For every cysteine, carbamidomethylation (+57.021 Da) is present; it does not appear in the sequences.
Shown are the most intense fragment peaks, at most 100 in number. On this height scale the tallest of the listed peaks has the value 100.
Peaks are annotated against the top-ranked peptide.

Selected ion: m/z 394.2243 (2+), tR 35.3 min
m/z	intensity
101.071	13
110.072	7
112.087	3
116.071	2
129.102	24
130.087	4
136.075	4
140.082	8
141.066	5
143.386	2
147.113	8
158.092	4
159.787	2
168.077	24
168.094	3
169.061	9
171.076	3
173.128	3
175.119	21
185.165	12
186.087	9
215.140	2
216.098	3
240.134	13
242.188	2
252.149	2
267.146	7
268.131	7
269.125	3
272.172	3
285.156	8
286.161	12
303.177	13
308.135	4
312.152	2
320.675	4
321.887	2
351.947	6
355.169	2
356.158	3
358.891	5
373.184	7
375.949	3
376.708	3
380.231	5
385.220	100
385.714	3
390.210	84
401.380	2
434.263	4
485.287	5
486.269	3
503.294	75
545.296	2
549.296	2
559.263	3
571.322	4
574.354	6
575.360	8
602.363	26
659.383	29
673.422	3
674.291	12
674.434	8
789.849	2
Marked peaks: 175.119: y1+ +R, 303.177: y2+ +Q, 390.210: y3+ +S, 503.294: y4+ +L, 252.149: y4++, 602.363: y5+ +V, 659.383: y6+ +G, 186.087: b2+ +QG, 285.156: b3+ +V, 373.184: y3-NH3+, 485.287: y4-H2O+, 486.269: y4-NH3+, 168.077: b2-H2O+, 169.061: b2-NH3+, 267.146: b3-H2O+, 268.131: b3-NH3+, 380.231: b4-H2O+, 101.071: a1+, 158.092: a2+, 385.220: precursor-H2O++, 385.714: precursor-NH3++, 216.098: internal SQ, 112.087: imm. R-NH3
Best match: QGVLSQR
P(correct): 99%
Molecular formula: C32H58N12O11 | Matched intensity: 69% | Cleavages seen: 6 of 6 | Source protein: MICOS subunit MIC26 (MIC26, P50087) | Residues: 41-47 | Order not fixed by the main ion series: none

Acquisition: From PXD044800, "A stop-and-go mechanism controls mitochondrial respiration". The sample was prepared from Saccharomyces cerevisiae. Mitochondria solubilised in digitonin for blue-native PAGE slices, or in Laemmli buffer for SDS-PAGE sections; in-gel tryptic digestion; nano-LC C18 reversed phase; Orbitrap Exploris 480, positive mode, data-dependent HCD MS/MS, label-free. Sample conditions: material: mitochondria. Digestion: trypsin. Acquisition instrument: Orbitrap Exploris 480.